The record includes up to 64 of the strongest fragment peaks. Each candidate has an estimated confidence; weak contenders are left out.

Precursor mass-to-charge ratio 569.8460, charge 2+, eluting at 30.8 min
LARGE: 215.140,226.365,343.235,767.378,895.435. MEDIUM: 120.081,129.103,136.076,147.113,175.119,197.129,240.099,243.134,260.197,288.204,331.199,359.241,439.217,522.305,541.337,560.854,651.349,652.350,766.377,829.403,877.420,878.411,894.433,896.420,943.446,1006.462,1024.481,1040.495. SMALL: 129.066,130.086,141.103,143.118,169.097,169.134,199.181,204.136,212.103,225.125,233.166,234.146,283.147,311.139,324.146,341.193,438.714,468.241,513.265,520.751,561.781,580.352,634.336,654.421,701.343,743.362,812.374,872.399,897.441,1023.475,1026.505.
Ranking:
1. ELNKLPLPSK (99%)
From protein: Hamartin (TSC1, Q92574) | Location: 663-672 | Species: Homo sapiens | Precursor neutral mass: 1137.677 Da | Order taken from the database: E1-L2, N3-K4, P6-L7
Ion assignments: a2 = 215.14; b2 = 243.13; y1 = 147.11; y1-H2O = 129.10; y3 = 331.20; y5 = 541.34; b5-H2O = 580.35; y1-NH3 = 130.09; b4-NH3 = 468.24; y6 = 654.42; b2-H2O = 225.13; y2 = 234.15
Likely co-fragmented peptide: LEQDEYALR [z=2] - y1 = 175.12; y2 = 288.20; y3 = 359.24; y4 = 522.31; y5 = 651.35; y6 = 766.38; y7 = 894.43; y8 = 1023.48

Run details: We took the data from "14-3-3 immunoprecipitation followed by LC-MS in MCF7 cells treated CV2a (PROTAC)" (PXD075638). The sample analysed here came from Homo sapiens. Recorded for this sample: strain: MCF7; material: cells; extract: pan-14-3-3 immunoprecipitation. The digesting enzyme was trypsin. Setup: Orbitrap Exploris 480, HCD.